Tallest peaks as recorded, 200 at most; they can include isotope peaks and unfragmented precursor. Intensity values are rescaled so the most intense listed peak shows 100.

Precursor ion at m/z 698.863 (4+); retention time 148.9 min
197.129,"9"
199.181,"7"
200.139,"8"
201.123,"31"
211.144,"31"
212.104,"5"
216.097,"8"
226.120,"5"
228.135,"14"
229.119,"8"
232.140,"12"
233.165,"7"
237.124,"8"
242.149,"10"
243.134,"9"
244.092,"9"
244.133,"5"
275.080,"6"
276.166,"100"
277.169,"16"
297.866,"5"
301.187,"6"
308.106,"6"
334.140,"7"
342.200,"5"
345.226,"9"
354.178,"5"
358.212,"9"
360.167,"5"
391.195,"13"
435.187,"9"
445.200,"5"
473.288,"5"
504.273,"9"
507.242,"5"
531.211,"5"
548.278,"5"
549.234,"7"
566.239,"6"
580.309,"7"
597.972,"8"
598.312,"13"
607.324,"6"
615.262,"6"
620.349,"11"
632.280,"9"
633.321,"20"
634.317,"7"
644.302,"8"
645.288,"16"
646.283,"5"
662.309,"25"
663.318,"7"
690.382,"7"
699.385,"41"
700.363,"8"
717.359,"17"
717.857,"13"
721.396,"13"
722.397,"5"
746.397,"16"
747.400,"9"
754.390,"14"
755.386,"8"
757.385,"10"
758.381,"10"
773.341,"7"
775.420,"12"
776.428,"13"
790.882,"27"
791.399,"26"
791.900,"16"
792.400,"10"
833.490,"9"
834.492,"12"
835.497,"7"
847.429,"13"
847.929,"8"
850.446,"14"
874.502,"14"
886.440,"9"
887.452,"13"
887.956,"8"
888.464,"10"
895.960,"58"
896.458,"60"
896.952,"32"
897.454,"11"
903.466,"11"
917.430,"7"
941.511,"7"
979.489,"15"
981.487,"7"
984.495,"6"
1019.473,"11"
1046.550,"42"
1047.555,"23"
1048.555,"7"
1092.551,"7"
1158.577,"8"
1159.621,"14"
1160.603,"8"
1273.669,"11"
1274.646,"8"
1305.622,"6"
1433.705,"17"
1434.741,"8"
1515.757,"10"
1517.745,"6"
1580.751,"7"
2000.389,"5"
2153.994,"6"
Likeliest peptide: INTGFELQVPLFC[+57.0215]NIGDKIEIDTR
ID confidence: 99%
Modifications: carbamidomethylation on C13; Formula: C124H198N32O39S; Calculated monoisotopic mass: 2791.4215 Da; Organism: Cupriavidus metallidurans; Observed mass: 2791.423 Da; Order not fixed by the main ion series: I1-N2, T3-E6, L7-Q8, G16-D17, T23-R24
Annotation: 276.166 y2, 391.195 y3, 504.273 y4, 633.321 y5, 746.397 y6, 874.502 y7, 1046.550 y9, 1159.621 y10, 580.309 y10++, 1273.669 y11, 1433.705 y12, 717.359 y12++, 1580.751 y13, 790.882 y13++, 847.429 y14++, 895.960 y15++, 228.135 b2, 662.309 b6, 903.466 b8, 244.133 y4-NH3++, 887.452 y15-NH3++, 1274.646 y22-NH3++, 644.302 b6-H2O, 645.288 b6-NH3, 757.385 b7-H2O, 886.440 b8-NH3, 984.495 b9-H2O, 200.139 a2, 301.187 a3, 634.317 a6, 197.129 internal VP, 201.123 internal ID-CO, 211.144 internal PL, 216.097 internal NT, 229.119 internal ID, 242.149 internal LQ, 243.134 internal EL, 275.080 internal C[+57.0215]N, 308.106 internal FC[+57.0215], 334.140 internal GFE, 358.212 internal PLF, 435.187 internal TGFE, 277.169 y2 isotope, 663.318 b6 isotope, 717.857 y12++ isotope, 747.400 y6 isotope, 758.381 b7-H2O isotope, 847.929 y14++ isotope, 887.956 y15-NH3++ isotope, 888.464 y15-NH3++ 2nd isotope, 896.458 y15++ isotope, 896.952 y15++ 2nd isotope, 897.454 y15++ 3rd isotope, 1047.555 y9 isotope, 1048.555 y9 2nd isotope
Further peaks fit a co-eluting peptide: NESDQVMEALEETFQIGR (3+, m/z 699.33): 232.140 y2, 244.092 b2, 345.226 y3, 620.349 y5, 721.396 y6, 850.446 y7, 979.489 y8

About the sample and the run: Sample species: Cupriavidus metallidurans CH34. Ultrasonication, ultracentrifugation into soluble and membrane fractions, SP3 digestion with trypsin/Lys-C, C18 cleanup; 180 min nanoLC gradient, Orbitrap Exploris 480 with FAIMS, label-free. Sample details: medium: Tris-buffered mineral salt medium with sodium gluconate. Cleavage enzyme: trypsin. The spectra come from Orbitrap Exploris 480, and fragmentation was by HCD.